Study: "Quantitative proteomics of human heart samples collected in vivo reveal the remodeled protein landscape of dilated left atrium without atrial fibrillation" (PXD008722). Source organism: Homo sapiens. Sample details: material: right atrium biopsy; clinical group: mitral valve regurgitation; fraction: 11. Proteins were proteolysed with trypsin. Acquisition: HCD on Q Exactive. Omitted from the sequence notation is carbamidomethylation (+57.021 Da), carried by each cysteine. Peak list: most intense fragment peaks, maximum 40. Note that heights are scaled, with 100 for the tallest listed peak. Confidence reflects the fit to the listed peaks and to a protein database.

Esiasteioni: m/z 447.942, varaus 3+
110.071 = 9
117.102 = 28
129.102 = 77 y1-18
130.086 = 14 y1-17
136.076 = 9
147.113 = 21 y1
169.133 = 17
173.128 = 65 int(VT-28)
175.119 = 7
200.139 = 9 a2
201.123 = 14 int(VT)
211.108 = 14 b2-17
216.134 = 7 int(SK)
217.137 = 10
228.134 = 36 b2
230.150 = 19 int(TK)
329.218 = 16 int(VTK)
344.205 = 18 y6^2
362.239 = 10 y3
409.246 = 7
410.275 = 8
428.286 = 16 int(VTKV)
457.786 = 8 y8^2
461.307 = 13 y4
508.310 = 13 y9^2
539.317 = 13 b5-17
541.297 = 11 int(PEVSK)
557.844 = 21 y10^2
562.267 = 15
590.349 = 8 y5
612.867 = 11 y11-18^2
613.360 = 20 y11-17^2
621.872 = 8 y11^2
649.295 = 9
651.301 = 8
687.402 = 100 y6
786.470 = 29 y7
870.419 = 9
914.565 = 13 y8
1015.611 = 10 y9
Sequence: VQVTKVPEVSKK
Estimated probability: 0.99
Close rivals: none
Modifications: none; Elemental formula: C60H108N16O18; Calculated mass: 1340.8028 Da; Explained intensity: 82%; Cleavages seen: 10 of 11; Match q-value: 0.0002; Protein's organism: Homo sapiens